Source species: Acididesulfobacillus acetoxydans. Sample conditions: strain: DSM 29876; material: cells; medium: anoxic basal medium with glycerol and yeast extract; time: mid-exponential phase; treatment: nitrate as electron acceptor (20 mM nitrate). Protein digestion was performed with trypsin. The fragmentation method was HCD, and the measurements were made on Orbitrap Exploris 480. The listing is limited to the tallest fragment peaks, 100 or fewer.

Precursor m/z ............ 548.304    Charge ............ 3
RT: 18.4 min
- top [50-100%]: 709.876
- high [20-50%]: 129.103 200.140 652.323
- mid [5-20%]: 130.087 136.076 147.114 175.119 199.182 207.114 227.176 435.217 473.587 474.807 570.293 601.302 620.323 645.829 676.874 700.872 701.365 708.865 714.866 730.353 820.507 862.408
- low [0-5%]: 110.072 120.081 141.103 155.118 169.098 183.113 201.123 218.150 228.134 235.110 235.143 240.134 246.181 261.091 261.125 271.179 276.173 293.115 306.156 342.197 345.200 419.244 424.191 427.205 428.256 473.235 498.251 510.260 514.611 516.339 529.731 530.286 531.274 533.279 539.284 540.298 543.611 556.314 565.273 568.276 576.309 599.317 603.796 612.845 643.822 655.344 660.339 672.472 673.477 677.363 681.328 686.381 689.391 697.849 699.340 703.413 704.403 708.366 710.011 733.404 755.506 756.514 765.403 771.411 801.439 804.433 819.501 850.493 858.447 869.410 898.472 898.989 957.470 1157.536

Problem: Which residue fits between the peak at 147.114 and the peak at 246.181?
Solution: Difference 99.067, in line with valine (V) (residue mass 99.068).

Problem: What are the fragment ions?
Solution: y1-H2O+ = 129.103, y12++ = 652.323, a2+ = 199.182, b2+ = 227.176, y12-CH4SO++ = 620.323, y1+ = 147.114, y13++ = 708.865, y12+++ = 435.217, y1-NH3+ = 130.087, y11++ = 603.796, y2+ = 246.181, y14++ = 765.403, y10++ = 568.276, y14-CH4SO++ = 733.404

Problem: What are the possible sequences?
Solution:
* LLLPAAGEREEM(ox)AVK 0.99